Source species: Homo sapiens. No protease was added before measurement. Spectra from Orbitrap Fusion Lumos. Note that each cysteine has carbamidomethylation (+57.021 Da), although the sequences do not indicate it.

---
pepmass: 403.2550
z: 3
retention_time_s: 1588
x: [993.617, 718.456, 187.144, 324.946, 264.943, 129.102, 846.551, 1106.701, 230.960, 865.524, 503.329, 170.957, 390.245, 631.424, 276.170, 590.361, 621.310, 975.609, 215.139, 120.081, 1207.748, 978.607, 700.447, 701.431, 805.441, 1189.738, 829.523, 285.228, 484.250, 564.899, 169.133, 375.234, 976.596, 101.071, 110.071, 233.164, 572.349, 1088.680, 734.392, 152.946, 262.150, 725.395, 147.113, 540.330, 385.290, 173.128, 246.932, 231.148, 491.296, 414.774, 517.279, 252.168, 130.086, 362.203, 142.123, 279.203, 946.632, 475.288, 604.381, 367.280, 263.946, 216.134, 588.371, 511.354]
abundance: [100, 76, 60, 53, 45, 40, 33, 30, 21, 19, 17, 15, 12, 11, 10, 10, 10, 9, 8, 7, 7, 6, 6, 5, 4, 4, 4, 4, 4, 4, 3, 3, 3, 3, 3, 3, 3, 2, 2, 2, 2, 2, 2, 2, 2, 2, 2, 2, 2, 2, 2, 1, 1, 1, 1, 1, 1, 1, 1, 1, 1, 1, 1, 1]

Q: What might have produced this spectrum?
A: TLFKSKISRK, 0.99

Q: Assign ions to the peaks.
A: 120.081 [immonium F], 129.102 [y(1)-H2O], 130.086 [y(1)-NH3], 147.113 [y(1)], 187.144 [a(2)], 215.139 [b(2)], 216.134 [int KS], 252.168 [y(4)^2], 276.170 [int FK], 362.203 [b(3)], 390.245 [y(3)], 414.774 [y(7)-H2O^2], 491.296 [int FKSK], 503.329 [y(4)], 604.381 [precursor^2], 631.424 [y(5)], 700.447 [y(6)-H2O], 701.431 [y(6)-NH3], 718.456 [y(6)], 829.523 [y(7)-NH3], 846.551 [y(7)], 975.609 [y(8)-H2O], 976.596 [y(8)-NH3], 993.617 [y(8)], 1106.701 [y(9)], 1207.748 [precursor]

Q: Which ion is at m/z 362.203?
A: m/z 362.203 = b(3); the first 3 residues (TLF), charge 1+.